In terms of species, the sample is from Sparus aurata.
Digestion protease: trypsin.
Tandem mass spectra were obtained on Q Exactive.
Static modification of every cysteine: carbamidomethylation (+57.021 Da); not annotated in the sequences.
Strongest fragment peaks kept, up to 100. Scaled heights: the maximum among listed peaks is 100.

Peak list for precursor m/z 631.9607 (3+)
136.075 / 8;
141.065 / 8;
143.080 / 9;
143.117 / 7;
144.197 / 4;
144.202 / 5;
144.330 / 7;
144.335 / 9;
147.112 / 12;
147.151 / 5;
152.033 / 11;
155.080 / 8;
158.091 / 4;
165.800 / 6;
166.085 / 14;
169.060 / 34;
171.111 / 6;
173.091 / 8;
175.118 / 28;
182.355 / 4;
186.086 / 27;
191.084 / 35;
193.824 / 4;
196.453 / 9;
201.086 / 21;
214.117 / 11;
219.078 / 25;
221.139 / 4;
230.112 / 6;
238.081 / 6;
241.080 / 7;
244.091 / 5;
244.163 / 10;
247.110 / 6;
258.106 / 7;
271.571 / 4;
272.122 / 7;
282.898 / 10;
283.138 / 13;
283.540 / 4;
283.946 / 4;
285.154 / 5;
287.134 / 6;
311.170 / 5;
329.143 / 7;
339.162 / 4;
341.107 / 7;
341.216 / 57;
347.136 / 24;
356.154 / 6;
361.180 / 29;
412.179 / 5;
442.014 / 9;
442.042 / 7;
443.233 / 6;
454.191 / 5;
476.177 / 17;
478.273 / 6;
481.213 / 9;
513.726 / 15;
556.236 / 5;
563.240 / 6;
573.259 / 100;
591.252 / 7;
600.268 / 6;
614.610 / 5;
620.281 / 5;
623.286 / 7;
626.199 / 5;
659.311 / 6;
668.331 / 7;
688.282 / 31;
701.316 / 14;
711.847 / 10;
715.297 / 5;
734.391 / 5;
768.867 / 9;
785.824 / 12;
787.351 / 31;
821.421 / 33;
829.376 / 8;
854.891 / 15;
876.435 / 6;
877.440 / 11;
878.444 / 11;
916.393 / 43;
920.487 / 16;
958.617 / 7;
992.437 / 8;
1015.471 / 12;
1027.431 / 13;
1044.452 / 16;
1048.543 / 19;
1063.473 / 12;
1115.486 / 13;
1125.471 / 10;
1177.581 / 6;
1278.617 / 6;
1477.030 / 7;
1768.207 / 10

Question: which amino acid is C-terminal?
Lysine [K].

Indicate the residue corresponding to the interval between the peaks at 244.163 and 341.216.
The distance between the peaks is 97.053, which fits the residue mass of proline (P), 97.053.

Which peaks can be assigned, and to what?
m/z 147.11: y1
m/z 244.16: y2
m/z 341.22: y3
m/z 171.11: y3(2+)
m/z 478.27: y4
m/z 734.39: y6
m/z 821.42: y7
m/z 920.49: y8
m/z 1048.54: y10
m/z 1177.58: y11
m/z 668.33: y13(2+)
m/z 711.85: y14(2+)
m/z 768.87: y15(2+)
m/z 854.89: y17(2+)
m/z 186.09: b2
m/z 169.06: b2-NH3
m/z 341.11: b4-NH3
m/z 158.09: a2
m/z 258.11: internal EGA
m/z 481.21: internal SQQH

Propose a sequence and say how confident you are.
GQGDNSGTEGAVSQQHPPK, probability 99%

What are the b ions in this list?
b2.

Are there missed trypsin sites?
No site was missed.

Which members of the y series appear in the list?
y1, y2, y3, y4, y6, y7, y8, y10, y11, y13, y14, y15 and y17.

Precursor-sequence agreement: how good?
With a calculated m/z of 631.9610, the error comes to -0.5 ppm.